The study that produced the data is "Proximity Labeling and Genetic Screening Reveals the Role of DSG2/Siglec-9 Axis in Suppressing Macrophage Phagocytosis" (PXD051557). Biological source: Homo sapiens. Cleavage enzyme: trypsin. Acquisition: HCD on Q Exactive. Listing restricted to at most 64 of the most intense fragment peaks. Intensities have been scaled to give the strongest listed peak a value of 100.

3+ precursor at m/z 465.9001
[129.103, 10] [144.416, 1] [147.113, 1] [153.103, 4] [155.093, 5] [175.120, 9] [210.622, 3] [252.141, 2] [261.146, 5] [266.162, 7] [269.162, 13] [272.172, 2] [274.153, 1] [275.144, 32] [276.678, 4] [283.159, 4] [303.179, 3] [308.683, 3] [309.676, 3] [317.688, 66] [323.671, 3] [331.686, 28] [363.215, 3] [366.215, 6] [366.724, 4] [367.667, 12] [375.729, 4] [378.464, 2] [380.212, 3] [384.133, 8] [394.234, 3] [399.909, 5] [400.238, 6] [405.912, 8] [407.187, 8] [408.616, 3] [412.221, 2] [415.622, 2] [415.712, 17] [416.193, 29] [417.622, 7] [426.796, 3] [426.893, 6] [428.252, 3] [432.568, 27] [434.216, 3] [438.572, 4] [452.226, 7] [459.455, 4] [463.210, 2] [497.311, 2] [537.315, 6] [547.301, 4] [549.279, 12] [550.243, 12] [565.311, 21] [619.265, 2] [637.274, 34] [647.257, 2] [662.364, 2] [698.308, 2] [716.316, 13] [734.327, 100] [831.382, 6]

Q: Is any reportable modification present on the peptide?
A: Yes. To be listed: carbamidomethylation on C10.

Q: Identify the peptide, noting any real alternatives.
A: HKGELPPSSC[Carbamidomethyl]QR - 99%

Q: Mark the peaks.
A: y(1) = 175.120, b(2) = 266.162, b(5)-H2O²⁺ = 274.153, b(5)²⁺ = 283.159, y(2) = 303.179, b(6)²⁺ = 331.686, y(6)²⁺ = 367.667, b(7)²⁺ = 380.212, y(7)-H2O²⁺ = 407.187, y(7)²⁺ = 416.193, internal KGEL = 428.252, b(4)-H2O = 434.216, b(4) = 452.226, y(3) = 463.210, a(5) = 537.315, b(5)-H2O = 547.301, y(4) = 550.243, b(5) = 565.311, y(5)-H2O = 619.265, y(5) = 637.274, b(6) = 662.364, y(6)-H2O = 716.316, y(6) = 734.327, y(7) = 831.382

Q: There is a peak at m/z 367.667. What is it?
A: The peak at m/z 367.667 is y(6)²⁺: the last 6 residues (PSSCQR), charge 2+.

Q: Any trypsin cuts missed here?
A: Missed cleavage count: 1; located after K2.

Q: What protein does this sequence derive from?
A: G patch domain-containing protein 8 (GPATCH8, Q9UKJ3), residues 786 to 797.

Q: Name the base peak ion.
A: Ion: y(6). m/z: 734.327. Corresponds to the last 6 residues (PSSCQR), charge 1+.